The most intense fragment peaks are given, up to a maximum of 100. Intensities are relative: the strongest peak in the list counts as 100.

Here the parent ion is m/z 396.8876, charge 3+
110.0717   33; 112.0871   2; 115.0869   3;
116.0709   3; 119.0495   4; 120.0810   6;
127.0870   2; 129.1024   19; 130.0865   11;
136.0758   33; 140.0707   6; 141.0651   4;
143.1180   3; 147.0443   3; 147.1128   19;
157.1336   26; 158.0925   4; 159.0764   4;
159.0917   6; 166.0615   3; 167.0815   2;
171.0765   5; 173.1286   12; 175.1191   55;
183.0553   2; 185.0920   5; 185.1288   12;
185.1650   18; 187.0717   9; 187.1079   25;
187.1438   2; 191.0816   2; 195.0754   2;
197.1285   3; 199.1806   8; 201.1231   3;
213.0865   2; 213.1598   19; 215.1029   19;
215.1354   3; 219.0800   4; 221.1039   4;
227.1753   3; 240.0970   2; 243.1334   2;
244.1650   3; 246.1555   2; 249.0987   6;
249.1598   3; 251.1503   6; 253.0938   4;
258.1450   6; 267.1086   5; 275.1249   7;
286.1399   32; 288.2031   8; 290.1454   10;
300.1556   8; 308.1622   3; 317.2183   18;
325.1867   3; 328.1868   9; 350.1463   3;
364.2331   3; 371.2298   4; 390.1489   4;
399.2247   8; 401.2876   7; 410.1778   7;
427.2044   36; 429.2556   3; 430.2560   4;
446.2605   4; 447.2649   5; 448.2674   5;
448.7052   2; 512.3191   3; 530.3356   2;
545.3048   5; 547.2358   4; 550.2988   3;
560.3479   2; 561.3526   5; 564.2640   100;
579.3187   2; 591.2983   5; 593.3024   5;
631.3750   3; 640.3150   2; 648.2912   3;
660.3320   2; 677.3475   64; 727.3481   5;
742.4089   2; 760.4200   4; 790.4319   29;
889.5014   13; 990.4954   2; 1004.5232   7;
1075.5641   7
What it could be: {"IADVISSSAPTK": "high"}
Chemical formula: C51H89N13O19
Precursor error: +1.0 ppm
Backbone bonds with an ion: 6 of 11
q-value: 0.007
Measured neutral mass: 1187.641 Da
Peak assignments:
* 116.0709 = y2-NH3 2+
* 129.1024 = y1-H2O
* 130.0865 = y1-NH3
* 147.1128 = y1
* 157.1336 = a2
* 185.1288 = b2
* 286.1399 = internal ADV
* 300.1556 = b3
* 328.1868 = y3-NH3
* 371.2298 = a4
* 399.2247 = b4
* 677.3475 = y7
* 790.4319 = y8
* 889.5014 = y9
* 1004.5232 = y10
* 1075.5641 = y11

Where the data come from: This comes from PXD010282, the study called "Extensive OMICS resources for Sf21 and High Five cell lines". Species listed for the study: Spodoptera frugiperda and Trichoplusia ni. Conditions of this sample: strain: Sf21; material: cells; extract: tryptic peptides, high pH reversed-phase prefractionated; method: MaxQuant Andromeda peak list, HCD FTMS. Protease for the digest: trypsin. Peaks come from MaxQuant's processed lists, in which most multiply charged fragments are given as 1+.